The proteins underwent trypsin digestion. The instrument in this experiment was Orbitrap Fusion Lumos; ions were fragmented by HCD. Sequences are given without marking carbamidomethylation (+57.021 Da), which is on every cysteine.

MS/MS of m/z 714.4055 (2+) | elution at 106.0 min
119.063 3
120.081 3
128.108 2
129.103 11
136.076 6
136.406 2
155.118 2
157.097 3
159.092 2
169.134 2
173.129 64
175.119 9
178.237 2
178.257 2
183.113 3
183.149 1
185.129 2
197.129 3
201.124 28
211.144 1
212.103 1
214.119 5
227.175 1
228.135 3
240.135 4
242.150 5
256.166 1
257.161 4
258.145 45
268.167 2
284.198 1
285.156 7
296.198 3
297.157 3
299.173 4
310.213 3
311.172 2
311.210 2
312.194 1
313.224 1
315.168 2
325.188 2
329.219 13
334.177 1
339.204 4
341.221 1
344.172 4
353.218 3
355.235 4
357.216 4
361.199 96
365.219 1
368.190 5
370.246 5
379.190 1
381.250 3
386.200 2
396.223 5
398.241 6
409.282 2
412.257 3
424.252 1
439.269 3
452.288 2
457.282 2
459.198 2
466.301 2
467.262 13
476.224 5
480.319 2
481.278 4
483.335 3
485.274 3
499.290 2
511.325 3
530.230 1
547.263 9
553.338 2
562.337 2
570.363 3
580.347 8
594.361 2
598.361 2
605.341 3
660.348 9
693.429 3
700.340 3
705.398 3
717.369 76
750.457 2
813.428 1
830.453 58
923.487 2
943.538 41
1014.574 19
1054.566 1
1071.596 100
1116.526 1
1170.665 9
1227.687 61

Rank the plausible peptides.
TVGVGALLGLADWR
Probability: 99%

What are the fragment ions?
y(1): 175.119
y(2): 361.199
y(3): 476.224
y(4): 547.263
y(5): 660.348
y(6): 717.369
y(7): 830.453
y(8): 943.538
y(9): 1014.574
y(10): 1071.596
y(11): 1170.665
y(12): 1227.687
b(2): 201.124
b(3): 258.145
b(4): 357.216
b(6): 485.274
b(7): 598.361
y(2)-NH3: 344.172
y(3)-NH3: 459.198
y(6)-NH3: 700.340
y(7)-NH3: 813.428
y(10)-NH3: 1054.566
y(12)-H2O++: 605.341
b(2)-H2O: 183.113
b(3)-H2O: 240.135
b(4)-H2O: 339.204
b(5)-H2O: 396.223
b(6)-H2O: 467.262
b(7)-H2O: 580.347
b(8)-H2O: 693.429
b(9)-H2O: 750.457
a(2): 173.129
a(4): 329.219
a(7): 570.363
precursor-H2O++: 705.398
VG-CO internal: 129.103
VG internal: 157.097
AL internal: 185.129
GVG internal: 214.119
LL internal: 227.175
VGA internal: 228.135
GAL internal: 242.150
VGV internal: 256.166
LLG internal: 284.198
GVGA internal: 285.156
VGAL internal: 341.221
GALL internal: 355.235
Imm-W: 159.092

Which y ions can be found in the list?
y1, y2, y3, y4, y5, y6, y7, y8, y9, y10, y11 and y12.

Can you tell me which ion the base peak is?
The signal at m/z 1071.596 is annotated y(10): the last 10 residues (GALLGLADWR), charge 1+.